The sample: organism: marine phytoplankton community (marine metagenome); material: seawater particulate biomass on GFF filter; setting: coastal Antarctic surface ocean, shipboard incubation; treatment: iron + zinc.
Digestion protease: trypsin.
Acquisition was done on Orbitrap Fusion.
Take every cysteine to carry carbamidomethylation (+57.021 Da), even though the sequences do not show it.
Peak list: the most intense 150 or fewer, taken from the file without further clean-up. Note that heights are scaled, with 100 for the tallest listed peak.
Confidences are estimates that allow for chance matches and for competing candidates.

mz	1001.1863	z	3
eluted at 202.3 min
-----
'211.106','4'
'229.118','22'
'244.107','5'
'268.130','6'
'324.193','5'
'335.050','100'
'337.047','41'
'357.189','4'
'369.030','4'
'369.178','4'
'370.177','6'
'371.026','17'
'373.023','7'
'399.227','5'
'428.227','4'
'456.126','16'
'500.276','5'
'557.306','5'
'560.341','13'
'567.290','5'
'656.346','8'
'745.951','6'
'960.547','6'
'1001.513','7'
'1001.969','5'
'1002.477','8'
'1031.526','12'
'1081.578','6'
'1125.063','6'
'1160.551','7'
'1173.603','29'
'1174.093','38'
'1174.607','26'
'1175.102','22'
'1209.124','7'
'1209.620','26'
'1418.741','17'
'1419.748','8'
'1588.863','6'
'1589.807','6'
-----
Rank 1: EVLGWAPSTTLEEGLGYTHTWITAQIK [90%]
Mods: none
Elemental formula: C138H209N33O42
Bond coverage: 10 of 26
Neutral mass: 3000.537 Da
Fragment annotation: 1173.603 y(21)(2+); 229.118 b(2); 1418.741 y(12); 560.341 y(5); 1419.748 y(12) 13C; 656.346 b(6); 1209.124 y(22)(2+); 1125.063 y(20)(2+); 1081.578 y(19)(2+); 960.547 y(8); 1588.863 y(14); 324.193 b(3)-H2O; 399.227 b(4); 567.290 b(5)-H2O; 428.227 internal LGWA; 211.106 b(2)-H2O